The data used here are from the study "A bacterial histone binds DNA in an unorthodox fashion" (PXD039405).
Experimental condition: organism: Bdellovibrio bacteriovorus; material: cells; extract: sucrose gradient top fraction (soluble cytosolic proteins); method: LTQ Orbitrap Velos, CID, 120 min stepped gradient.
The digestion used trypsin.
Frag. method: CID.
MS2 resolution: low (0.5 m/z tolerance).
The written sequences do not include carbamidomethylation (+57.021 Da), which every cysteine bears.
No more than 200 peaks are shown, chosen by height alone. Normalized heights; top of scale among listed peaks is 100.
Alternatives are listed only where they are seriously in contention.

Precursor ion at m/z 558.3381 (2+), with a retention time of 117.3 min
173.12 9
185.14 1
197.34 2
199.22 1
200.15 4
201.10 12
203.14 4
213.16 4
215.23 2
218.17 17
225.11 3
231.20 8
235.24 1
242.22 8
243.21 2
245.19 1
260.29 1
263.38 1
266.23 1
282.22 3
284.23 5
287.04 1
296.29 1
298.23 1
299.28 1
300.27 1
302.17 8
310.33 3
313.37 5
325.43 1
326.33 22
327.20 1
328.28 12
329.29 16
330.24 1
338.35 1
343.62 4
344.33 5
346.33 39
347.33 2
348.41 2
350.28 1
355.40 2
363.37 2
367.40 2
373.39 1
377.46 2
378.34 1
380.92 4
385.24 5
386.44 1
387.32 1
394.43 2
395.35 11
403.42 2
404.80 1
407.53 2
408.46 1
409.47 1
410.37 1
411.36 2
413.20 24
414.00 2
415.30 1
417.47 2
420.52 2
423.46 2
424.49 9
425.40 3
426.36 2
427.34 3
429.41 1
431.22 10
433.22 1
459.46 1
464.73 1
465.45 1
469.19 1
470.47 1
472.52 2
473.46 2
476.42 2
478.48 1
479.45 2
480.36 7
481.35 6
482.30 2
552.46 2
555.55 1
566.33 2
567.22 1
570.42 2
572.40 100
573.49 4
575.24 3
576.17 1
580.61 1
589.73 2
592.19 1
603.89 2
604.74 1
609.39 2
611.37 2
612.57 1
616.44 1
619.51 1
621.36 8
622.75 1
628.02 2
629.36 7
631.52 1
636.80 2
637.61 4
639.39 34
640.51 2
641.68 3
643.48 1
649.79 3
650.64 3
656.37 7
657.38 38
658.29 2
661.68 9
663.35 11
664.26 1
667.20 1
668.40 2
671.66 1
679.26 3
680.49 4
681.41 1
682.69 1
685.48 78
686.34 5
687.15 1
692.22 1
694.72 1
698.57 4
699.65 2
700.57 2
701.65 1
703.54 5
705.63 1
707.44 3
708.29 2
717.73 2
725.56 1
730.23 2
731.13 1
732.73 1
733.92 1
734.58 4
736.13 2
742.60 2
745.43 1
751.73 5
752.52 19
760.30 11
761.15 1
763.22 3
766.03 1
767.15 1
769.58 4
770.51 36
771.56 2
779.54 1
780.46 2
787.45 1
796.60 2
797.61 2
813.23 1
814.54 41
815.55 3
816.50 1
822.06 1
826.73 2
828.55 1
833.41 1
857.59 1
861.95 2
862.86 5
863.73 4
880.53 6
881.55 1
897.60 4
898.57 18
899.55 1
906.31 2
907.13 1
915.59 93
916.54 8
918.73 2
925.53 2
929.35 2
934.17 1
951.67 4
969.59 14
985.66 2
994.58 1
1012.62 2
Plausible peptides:
- SLTELLLQAK, 0.99
Mods: none
Molecular formula: C50H90N12O16
Theoretical neutral mass: 1114.6598 Da
Bonds covered: 8 of 9
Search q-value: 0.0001
Observed mass: 1114.662 Da
Fragment annotation:
218.17 → y(2)
346.33 → y(3)
572.40 → y(5)
685.48 → y(6)
814.54 → y(7)
915.59 → y(8)
201.10 → b(2)
302.17 → b(3)
431.22 → b(4)
657.38 → b(6)
770.51 → b(7)
898.57 → b(8)
969.59 → b(9)
200.15 → y(2)-H2O
328.28 → y(3)-H2O
329.29 → y(3)-NH3
796.60 → y(7)-H2O
897.60 → y(8)-H2O
284.23 → b(3)-H2O
413.20 → b(4)-H2O
639.39 → b(6)-H2O
752.52 → b(7)-H2O
880.53 → b(8)-H2O
951.67 → b(9)-H2O
173.12 → a(2)
573.49 → y(5) 13C
640.51 → b(6)-H2O 13C
658.29 → b(6) 13C
686.34 → y(6) 13C
771.56 → b(7) 13C
815.55 → y(7) 13C
899.55 → b(8) 13C
916.54 → y(8) 13C